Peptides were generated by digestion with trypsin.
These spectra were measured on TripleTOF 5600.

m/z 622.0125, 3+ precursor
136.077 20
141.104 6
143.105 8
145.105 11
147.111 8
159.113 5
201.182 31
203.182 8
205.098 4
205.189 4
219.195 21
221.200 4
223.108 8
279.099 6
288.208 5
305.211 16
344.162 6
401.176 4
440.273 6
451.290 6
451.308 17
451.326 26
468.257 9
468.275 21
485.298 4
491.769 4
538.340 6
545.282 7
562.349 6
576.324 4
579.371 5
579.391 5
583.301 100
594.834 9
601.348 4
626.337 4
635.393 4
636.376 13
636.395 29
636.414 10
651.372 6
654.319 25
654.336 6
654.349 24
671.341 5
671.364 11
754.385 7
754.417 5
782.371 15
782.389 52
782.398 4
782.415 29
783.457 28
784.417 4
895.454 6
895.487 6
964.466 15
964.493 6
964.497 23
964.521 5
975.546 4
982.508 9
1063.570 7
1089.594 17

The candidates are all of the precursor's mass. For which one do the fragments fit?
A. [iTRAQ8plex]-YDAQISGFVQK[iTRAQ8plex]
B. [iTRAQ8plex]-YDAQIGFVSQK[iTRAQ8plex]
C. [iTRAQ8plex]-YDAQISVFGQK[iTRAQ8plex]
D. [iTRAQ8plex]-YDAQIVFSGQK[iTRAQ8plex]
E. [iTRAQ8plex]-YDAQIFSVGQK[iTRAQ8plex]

(C)

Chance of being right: 99%
Explained peaks: 136.077: immonium Y, 305.211: cleaved tag, 440.273: a1, 451.326: y1, 468.275: b1, 562.349: y2-NH3, 579.371: y2, 583.301: b2, 626.337: a3, 636.395: y3, 654.336: b3, 782.398: b4, 783.457: y4, 895.487: b5, 964.497: b6-H2O, 982.508: b6, 1063.570: b7-H2O